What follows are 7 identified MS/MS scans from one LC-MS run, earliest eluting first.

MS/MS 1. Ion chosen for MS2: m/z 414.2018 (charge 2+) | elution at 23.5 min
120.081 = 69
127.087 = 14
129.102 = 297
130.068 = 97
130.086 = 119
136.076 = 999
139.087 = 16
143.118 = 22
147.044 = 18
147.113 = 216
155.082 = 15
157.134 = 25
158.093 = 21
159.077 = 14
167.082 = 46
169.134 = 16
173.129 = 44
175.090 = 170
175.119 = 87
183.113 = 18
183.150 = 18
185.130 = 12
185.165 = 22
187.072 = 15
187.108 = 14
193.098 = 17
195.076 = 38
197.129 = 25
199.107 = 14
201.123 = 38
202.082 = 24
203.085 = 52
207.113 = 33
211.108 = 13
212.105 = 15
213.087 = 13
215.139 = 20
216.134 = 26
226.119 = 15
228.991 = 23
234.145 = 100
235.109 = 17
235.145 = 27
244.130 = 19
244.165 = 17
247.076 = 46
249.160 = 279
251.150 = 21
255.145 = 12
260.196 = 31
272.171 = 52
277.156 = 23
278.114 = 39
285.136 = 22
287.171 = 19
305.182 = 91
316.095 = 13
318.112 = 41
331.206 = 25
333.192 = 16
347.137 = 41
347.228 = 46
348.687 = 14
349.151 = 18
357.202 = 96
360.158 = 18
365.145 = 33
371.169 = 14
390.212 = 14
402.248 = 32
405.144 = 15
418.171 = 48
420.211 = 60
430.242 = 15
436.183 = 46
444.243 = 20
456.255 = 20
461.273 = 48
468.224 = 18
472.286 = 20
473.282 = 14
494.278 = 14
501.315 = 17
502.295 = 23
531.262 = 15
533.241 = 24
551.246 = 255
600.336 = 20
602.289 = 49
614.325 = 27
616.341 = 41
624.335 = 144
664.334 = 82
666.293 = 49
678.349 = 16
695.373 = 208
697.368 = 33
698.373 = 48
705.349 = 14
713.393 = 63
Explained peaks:
- 129.102: y1-H2O
- 130.086: y1-NH3
- 136.076: imm. Y
- 147.113: y1
- 159.077: int(AS)
- 187.072: int(DA)
- 216.134: y2-H2O
- 234.145: y2
- 247.076: int(MD)
- 249.160: a2
- 277.156: b2
- 287.171: y3-H2O
- 305.182: y3
- 318.112: int(MDA)
- 360.158: int(IMD)
- 405.144: int(MDAS)
- 420.211: y4
- 533.241: y5-H2O
- 551.246: y5
- 664.334: y6
Candidates, best first: {"YIMDASK": 0.99}

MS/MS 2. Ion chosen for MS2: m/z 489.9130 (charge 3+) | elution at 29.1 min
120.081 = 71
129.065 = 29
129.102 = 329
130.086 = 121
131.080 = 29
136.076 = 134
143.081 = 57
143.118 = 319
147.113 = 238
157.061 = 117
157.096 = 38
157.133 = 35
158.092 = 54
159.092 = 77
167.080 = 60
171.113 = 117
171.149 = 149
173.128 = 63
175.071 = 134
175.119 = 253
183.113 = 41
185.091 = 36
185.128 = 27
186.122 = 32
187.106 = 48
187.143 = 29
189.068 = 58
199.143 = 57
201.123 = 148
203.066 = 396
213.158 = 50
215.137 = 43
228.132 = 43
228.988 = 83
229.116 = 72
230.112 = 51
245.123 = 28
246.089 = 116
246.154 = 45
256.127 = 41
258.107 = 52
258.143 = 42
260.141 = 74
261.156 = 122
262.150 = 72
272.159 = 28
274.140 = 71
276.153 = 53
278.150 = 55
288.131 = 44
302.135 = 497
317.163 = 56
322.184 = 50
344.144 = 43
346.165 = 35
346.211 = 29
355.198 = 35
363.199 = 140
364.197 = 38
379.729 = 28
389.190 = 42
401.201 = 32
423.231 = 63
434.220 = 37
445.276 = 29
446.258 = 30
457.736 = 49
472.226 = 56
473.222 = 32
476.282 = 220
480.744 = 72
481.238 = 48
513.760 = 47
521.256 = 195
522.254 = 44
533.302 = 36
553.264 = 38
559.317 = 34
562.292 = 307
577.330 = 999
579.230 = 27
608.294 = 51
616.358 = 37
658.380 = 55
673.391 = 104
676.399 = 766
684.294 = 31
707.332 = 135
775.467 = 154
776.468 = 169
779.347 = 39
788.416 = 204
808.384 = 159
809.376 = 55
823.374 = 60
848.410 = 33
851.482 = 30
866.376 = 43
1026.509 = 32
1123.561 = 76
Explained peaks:
- 129.102: y1-H2O
- 130.086: y1-NH3
- 147.113: y1
- 189.068: b2
- 246.089: b3
- 258.143: y2-H2O
- 276.153: y2
- 446.258: y4
- 513.760: y10^2
- 562.292: y11^2
- 616.358: y6
- 1026.509: y10
- 1123.561: y11
Candidates, best first: {"MGGVPSGEHGIGIEK": 0.90}
Likely interfering peptide: SDVVTLTSR/2 at m/z 489.27, with y1 175.119, b2 203.066, y2 262.150, b3 302.135, y3 363.199, b4 401.201, y4 476.282, y5 577.330, y6 676.399, y7 775.467

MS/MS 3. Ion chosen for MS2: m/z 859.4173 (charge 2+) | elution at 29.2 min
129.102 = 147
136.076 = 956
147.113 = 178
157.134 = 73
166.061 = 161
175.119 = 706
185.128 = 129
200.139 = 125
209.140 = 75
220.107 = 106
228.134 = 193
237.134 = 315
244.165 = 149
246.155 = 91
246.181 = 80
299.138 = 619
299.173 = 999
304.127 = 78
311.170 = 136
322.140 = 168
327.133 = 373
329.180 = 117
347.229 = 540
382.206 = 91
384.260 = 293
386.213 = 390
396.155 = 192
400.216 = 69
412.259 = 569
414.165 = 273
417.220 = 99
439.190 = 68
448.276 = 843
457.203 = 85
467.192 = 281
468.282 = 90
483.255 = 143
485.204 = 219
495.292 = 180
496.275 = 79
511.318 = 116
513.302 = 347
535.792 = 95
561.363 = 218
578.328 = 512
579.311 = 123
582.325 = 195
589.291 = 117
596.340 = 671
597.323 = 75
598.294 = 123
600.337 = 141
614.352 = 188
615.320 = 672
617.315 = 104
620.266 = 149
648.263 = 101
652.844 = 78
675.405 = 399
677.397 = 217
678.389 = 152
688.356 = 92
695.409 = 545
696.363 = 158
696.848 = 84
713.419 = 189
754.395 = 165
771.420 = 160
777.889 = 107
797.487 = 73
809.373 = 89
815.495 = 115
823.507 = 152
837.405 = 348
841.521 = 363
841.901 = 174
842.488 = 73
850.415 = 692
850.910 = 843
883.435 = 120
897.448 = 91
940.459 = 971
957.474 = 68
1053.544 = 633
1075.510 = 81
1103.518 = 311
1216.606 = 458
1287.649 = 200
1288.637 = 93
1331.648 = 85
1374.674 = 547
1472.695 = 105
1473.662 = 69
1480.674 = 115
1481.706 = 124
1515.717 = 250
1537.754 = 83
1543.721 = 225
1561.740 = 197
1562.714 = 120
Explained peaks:
- 136.076: imm. Y
- 175.119: y1
- 246.155: y2
- 299.138: a2
- 304.127: int(YSA-H2O)
- 322.140: int(YSA)
- 327.133: b2
- 386.213: y7^2
- 396.155: b3-H2O
- 414.165: b3
- 417.220: y4
- 467.192: b4-H2O
- 485.204: b4
- 535.792: y10^2
- 598.294: y6-NH3
- 615.320: y6
- 617.315: y11^2
- 648.263: b5
- 652.844: y12^2
- 696.363: y13^2
- 754.395: y7-NH3
- 771.420: y7
- 777.889: y14^2
- 850.415: parent-H2O^2
- 850.910: parent-NH3^2
- 883.435: y8-NH3
- 940.459: y9-NH3
- 957.474: y9
- 1053.544: y10-NH3
- 1103.518: b9
- 1216.606: y11-NH3
- 1287.649: y12-NH3
- 1374.674: y13-NH3
- 1472.695: b13
- 1515.717: a14
- 1537.754: y14-NH3
- 1543.721: b14
Candidates, best first: {"YYSAYLGERPTGNAR": 0.99}

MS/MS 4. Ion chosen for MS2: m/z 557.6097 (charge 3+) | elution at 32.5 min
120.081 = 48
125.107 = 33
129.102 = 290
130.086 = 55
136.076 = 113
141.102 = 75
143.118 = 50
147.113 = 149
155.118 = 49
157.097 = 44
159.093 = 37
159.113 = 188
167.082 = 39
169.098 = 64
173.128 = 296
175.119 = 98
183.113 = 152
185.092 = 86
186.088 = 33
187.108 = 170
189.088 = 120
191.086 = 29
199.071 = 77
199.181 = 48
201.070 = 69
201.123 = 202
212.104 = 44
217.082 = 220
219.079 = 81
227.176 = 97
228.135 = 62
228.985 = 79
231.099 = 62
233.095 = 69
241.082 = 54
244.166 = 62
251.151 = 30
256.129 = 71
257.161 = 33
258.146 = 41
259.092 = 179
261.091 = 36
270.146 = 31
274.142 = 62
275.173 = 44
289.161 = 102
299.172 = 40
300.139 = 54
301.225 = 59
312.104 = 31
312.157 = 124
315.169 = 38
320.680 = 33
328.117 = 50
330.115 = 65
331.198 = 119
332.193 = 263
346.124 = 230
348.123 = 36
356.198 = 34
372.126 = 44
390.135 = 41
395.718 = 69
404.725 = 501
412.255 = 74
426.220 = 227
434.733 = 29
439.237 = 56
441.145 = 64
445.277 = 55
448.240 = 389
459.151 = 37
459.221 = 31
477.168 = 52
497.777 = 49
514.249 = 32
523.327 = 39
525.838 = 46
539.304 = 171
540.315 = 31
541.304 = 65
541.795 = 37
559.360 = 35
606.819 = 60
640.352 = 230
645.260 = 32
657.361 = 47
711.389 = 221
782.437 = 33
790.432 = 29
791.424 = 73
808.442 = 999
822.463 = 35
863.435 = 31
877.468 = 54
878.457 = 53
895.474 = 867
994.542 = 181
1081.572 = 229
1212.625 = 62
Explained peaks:
- 141.102: int(PA-CO)
- 157.097: int(SP-CO)
- 159.113: int(SV-CO)
- 167.082: int(SP-H2O)
- 169.098: int(PA)
- 173.128: a2
- 175.119: y1
- 183.113: b2-H2O
- 185.092: int(SP)
- 187.108: int(SV)
- 189.088: int(SE-CO)
- 191.086: int(MS-CO)
- 199.071: int(SE-H2O)
- 201.070: int(MS-H2O)
- 201.123: b2
- 217.082: int(SE)
- 219.079: int(MS)
- 231.099: int(EE-CO)
- 233.095: int(EM-CO)
- 241.082: int(EE-H2O)
- 251.151: int(LH)
- 256.129: int(SPA)
- 259.092: int(EE)
- 261.091: int(EM)
- 270.146: int(PAT)
- 274.142: int(SVS)
- 289.161: y2
- 312.157: b3-H2O
- 320.680: y5^2
- 346.124: int(SEE)
- 348.123: int(EMS)
- 356.198: y6^2
- 390.135: int(EEM)
- 395.718: y7-H2O^2
- 404.725: y7^2
- 426.220: y3
- 439.237: y8-H2O^2
- 448.240: y8^2
- 477.168: int(SEEM)
- 497.777: y9^2
- 539.304: y4
- 640.352: y5
- 711.389: y6
- 790.432: y7-H2O
- 808.442: y7
- 877.468: y8-H2O
- 895.474: y8
- 994.542: y9
- 1081.572: y10
- 1212.625: y11
Candidates, best first: {"LSEEMSVSPATLHNR": 0.99}

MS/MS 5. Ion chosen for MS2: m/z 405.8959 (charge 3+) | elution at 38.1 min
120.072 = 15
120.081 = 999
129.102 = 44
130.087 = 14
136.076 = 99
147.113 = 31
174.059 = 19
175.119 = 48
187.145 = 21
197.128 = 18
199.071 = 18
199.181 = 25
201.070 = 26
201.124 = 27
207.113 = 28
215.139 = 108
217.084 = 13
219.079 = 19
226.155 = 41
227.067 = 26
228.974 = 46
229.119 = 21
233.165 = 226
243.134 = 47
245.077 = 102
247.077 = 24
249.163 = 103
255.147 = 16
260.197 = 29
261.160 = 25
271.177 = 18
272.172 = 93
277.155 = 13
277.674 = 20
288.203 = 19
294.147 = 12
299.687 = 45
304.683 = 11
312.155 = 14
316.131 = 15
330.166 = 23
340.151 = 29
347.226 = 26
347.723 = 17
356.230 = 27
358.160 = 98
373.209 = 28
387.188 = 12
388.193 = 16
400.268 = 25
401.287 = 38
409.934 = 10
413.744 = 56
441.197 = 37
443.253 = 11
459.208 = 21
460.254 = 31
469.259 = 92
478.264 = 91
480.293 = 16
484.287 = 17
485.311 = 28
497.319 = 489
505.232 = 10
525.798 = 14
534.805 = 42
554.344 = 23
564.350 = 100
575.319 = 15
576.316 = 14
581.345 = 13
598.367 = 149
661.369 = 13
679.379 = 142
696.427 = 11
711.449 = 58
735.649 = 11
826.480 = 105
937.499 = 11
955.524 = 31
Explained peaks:
- 120.081: imm. F
- 175.119: y1
- 187.145: int(LT-CO)
- 197.128: int(LT-H2O)
- 201.124: int(DL-CO)
- 215.139: int(LT)
- 217.084: int(ED-CO)
- 226.155: int(PK)
- 227.067: int(ED-H2O)
- 229.119: int(DL)
- 233.165: a2
- 243.134: int(LE)
- 245.077: int(ED)
- 249.163: y4^2
- 255.147: y2-NH3
- 261.160: b2
- 272.172: y2
- 299.687: y5^2
- 312.155: int(DLT-H2O)
- 330.166: int(DLT)
- 340.151: int(LED-H2O)
- 347.226: y6-H2O^2
- 356.230: y6^2
- 358.160: int(LED)
- 400.268: y3
- 413.744: y7^2
- 459.208: int(EDLT)
- 469.259: y8-H2O^2
- 478.264: y8^2
- 480.293: y4-NH3
- 497.319: y4
- 505.232: b4
- 525.798: y9-H2O^2
- 534.805: y9^2
- 581.345: y5-NH3
- 598.367: y5
- 711.449: y6
- 826.480: y7
- 937.499: y8-H2O
- 955.524: y8
Candidates, best first: {"FLEDLTPKPR": 0.99}

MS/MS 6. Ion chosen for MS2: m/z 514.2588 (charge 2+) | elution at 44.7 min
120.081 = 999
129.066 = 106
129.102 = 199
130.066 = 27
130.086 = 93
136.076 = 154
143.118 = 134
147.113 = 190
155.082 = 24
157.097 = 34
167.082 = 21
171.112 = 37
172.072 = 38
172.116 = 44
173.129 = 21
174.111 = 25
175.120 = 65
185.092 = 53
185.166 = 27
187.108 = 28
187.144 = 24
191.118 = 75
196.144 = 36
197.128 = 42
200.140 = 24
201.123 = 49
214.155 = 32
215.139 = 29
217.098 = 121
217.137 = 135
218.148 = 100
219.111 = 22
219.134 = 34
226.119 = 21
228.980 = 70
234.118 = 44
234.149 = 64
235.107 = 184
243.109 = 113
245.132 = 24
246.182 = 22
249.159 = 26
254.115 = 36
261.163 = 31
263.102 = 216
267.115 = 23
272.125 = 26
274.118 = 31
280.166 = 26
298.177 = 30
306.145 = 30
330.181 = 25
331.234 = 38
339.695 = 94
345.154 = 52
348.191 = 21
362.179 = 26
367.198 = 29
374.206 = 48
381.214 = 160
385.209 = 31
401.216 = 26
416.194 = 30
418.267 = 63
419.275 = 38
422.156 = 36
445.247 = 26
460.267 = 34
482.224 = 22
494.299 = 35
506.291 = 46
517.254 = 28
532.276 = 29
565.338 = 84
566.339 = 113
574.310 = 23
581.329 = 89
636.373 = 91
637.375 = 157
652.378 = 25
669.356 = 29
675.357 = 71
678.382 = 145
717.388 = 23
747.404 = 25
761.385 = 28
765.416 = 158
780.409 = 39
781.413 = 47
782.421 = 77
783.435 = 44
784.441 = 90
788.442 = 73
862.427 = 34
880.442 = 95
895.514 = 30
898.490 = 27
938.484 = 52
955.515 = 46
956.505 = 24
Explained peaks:
- 120.081: imm. F
- 129.102: y1-H2O
- 130.086: y1-NH3
- 147.113: y1
- 235.107: a2
- 254.115: int(SPS-H2O)
- 263.102: b2
- 272.125: int(SPS)
- 280.166: int(PSI-H2O)
- 298.177: int(PSI)
- 330.181: int(SIF-H2O)
- 339.695: y6^2
- 348.191: int(SIF)
- 374.206: y7-H2O^2
- 381.214: y3
- 385.209: int(SPSI)
- 445.247: int(PSIF)
- 494.299: y4
- 532.276: int(PSIFS)
- 581.329: y5
- 678.382: y6
- 747.404: y7-H2O
- 765.416: y7
- 862.427: y8-H2O
- 880.442: y8
Candidates, best first: {"FDSPSIFSK": 0.99}

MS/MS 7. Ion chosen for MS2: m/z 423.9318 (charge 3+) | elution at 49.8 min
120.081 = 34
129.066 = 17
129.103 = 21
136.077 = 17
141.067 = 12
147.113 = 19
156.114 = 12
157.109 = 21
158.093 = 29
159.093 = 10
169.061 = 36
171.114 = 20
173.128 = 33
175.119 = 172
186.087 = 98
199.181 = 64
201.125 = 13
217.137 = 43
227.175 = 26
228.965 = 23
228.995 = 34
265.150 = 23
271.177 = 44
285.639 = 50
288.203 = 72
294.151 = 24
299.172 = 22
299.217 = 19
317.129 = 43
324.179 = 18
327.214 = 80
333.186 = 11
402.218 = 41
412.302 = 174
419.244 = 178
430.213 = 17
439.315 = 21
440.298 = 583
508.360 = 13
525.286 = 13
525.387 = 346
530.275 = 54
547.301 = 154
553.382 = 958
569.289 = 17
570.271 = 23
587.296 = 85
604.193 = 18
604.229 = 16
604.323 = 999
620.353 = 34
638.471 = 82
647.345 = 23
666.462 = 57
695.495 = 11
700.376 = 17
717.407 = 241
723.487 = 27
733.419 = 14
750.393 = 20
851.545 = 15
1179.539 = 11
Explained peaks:
- 120.081: b2-NH3^2
- 157.109: y1-H2O
- 158.093: y1-NH3
- 171.114: int(VA)
- 175.119: y1
- 186.087: int(GQ)
- 199.181: int(LL-CO)
- 227.175: int(LL)
- 271.177: y2-NH3
- 288.203: y2
- 294.151: y5-NH3^2
- 299.172: int(IGQ)
- 299.217: a3
- 317.129: int(GQM)
- 327.214: b3
- 402.218: y3-NH3
- 412.302: a4
- 419.244: y3
- 430.213: int(IGQM)
- 440.298: b4
- 525.387: a5
- 530.275: y4-NH3
- 547.301: y4
- 553.382: b5
- 587.296: y5-NH3
- 604.323: y5
- 638.471: a6
- 666.462: b6
- 695.495: a7
- 700.376: y6-NH3
- 717.407: y6
- 723.487: b7
- 851.545: b8
Candidates, best first: {"RVALLIGQMLR": 0.99}

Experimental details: Sample details: organism: Metallosphaera javensis and Candidatus Micrarchaeota ARM-1; material: whole cells; treatment: co-culture with symbiont ARM-1. Digestion of the proteins employed trypsin. Recorded with HCD fragmentation (instrument: Orbitrap Exploris 480).